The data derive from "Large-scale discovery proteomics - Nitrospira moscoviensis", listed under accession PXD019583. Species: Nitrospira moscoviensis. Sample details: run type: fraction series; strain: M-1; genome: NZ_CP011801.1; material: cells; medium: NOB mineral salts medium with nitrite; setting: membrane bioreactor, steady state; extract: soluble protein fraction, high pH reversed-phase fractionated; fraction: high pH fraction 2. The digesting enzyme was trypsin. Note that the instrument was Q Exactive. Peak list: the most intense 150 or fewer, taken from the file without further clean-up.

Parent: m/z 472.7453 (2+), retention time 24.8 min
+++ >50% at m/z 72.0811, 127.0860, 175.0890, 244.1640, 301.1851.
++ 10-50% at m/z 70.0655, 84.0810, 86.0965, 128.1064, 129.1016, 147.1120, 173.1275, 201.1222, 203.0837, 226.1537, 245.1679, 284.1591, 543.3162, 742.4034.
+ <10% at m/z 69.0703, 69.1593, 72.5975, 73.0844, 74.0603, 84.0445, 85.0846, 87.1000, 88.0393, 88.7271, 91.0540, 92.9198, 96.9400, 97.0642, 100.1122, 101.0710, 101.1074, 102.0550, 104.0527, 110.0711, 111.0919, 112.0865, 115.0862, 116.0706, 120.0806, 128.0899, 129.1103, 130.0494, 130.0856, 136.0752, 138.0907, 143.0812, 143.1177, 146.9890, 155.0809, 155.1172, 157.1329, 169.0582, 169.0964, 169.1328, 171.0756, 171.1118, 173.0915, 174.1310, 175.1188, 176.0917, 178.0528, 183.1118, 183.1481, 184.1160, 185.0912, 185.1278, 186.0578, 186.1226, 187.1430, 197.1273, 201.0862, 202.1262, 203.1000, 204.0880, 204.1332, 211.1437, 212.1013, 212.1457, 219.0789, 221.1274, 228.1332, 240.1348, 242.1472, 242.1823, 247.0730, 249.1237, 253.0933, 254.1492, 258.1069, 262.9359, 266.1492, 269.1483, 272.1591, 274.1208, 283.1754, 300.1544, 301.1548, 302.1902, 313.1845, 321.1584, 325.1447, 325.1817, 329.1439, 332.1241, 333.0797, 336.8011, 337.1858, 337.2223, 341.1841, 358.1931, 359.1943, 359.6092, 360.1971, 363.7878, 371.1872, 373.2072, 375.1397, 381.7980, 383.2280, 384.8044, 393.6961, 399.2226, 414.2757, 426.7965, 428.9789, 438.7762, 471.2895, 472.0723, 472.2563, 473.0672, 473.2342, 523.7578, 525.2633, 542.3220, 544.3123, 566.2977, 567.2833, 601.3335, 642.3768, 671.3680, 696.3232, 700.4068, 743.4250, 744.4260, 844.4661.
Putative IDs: {"AMAEAGLPGK": "99%"}
PTMs: none
Precursor mass error: -3.9 ppm
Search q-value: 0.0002
Protein: GTP pyrophosphokinase (relA, A0A0K2GGB9)
Residues: 228-237
Annotated peaks: 301.1851 -> y3, 175.0890 -> a2, 86.0965 -> imm(L/I), 70.0655 -> imm(P), 203.0837 -> b2, 129.1016 -> y1-H2O, 84.0810 -> imm(K-NH3), 147.1120 -> y1, 284.1591 -> y3-NH3, 742.4034 -> y8, 204.1332 -> y2, 542.3220 -> y6, 302.1902 -> y3 isotope, 130.0856 -> y1-NH3, 104.0527 -> imm(M), 84.0445 -> imm(E-H2O), 101.1074 -> imm(K), 283.1754 -> y3-H2O, 274.1208 -> b3, 671.3680 -> y7, 102.0550 -> imm(E), 87.1000 -> imm(L/I) isotope, 176.0917 -> a2 isotope, 329.1439 -> int AEAG, 258.1069 -> int EAG, 371.1872 -> int EAGL, 85.0846 -> imm(K-NH3) isotope, 186.1226 -> y2-H2O, 242.1472 -> int AGL, 204.0880 -> b2 isotope, 332.1241 -> int MAE